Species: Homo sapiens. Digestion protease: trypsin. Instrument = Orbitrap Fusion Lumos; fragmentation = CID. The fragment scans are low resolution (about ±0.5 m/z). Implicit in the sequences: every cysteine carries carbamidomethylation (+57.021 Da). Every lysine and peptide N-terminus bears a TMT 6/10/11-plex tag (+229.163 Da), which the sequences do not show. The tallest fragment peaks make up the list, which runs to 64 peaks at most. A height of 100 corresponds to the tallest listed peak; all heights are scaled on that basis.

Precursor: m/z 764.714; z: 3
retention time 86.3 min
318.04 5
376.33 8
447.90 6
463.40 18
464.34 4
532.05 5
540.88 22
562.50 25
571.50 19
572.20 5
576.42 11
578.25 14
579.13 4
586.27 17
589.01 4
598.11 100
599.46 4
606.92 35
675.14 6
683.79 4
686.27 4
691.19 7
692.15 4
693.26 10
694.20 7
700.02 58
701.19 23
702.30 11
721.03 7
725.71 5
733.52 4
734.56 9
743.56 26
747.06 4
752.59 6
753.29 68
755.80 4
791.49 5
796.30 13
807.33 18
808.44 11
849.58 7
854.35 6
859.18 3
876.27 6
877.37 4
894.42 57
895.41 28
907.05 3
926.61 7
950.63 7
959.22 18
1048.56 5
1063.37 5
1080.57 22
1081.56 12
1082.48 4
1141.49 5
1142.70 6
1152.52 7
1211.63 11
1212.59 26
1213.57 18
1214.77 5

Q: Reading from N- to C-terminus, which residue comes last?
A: Lysine, K.

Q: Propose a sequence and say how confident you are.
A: WAVDPQNTAWSNDDSK
Confidence: 99%

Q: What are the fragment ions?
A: 376.33 (y1), 463.40 (y2), 464.34 (y2 13C), 540.88 (y7^2), 562.50 (b8-18^2), 571.50 (b8^2), 576.42 (y8^2), 578.25 (y3), 579.13 (y3 13C), 586.27 (b3), 598.11 (b9-18^2), 606.92 (b9^2), 683.79 (y10^2), 693.26 (y4), 700.02 (b10^2), 734.56 (b11-18^2), 743.56 (b11^2), 796.30 (y12^2), 807.33 (y5), 808.44 (y5 13C), 894.42 (y6), 895.41 (y6 13C), 959.22 (b15^2), 1080.57 (y7), 1081.56 (y7 13C), 1141.49 (b8), 1212.59 (b9), 1213.57 (b9 13C)

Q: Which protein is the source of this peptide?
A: PIN2/TERF1-interacting telomerase inhibitor 1 (PINX1, Q96BK5), residues 13 to 28.

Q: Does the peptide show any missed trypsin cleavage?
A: No site was missed.

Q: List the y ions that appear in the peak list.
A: y1, y2, y3, y4, y5, y6, y7, y8, y10 and y12.